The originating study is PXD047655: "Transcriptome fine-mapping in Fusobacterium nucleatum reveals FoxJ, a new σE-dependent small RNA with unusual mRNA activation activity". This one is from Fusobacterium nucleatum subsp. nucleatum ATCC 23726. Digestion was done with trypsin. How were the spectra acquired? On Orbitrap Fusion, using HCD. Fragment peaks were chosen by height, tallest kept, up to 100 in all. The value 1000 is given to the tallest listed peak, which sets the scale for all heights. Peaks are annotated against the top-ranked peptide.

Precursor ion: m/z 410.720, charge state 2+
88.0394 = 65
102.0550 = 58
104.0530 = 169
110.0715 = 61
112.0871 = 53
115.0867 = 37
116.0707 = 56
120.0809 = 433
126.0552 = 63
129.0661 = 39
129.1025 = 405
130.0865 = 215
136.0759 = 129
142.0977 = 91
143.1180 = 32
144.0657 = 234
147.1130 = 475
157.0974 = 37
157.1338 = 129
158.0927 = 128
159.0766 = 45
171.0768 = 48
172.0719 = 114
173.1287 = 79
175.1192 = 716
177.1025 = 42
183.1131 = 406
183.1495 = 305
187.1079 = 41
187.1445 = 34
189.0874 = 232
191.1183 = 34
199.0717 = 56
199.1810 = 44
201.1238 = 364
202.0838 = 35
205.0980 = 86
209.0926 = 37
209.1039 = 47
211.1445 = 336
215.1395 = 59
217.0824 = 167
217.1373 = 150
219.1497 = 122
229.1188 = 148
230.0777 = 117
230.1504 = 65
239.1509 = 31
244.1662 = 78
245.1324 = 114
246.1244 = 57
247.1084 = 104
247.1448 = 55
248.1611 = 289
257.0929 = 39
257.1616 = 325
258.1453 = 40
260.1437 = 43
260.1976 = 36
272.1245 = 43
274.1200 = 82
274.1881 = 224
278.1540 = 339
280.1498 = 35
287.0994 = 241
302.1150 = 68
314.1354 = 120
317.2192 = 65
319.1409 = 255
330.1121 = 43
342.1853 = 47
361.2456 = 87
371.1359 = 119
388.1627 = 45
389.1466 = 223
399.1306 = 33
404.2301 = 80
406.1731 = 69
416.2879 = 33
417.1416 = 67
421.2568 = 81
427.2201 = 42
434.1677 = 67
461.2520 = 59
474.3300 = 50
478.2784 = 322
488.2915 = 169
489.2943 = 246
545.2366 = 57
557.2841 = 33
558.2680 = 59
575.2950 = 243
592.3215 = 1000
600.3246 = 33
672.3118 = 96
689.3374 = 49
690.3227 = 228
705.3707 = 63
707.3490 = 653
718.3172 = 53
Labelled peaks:
ion	m/z
y1+ +R	175.1192
y2+ +V	274.1881
y3+ +F	421.2568
y4+ +G	478.2784
y5+ +N	592.3215
y6+ +D	707.3490
b2+ +LD	229.1188
y1-NH3+	158.0927
y2-NH3+	257.1616
y3-NH3+	404.2301
y4-NH3+	461.2520
y5-NH3+	575.2950
y6-H2O+	689.3374
y6-NH3+	690.3227
a2+	201.1238
int. DNG	287.0994
int. NGF	319.1409
int. DNGF	434.1677
Imm-D	88.0394
Imm-R-NH3	112.0871
Imm-F	120.0809
Call: LDNGFVR (prob. 99%)
Modified residues: none | Elemental formula: C36H57N11O11 | Monoisotopic mass: 819.4239 Da | Bond coverage: 6 of 6 | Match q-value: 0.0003 | Taxon: Fusobacterium nucleatum | Observed mass: 819.425 Da | Order not fixed by the main ion series: none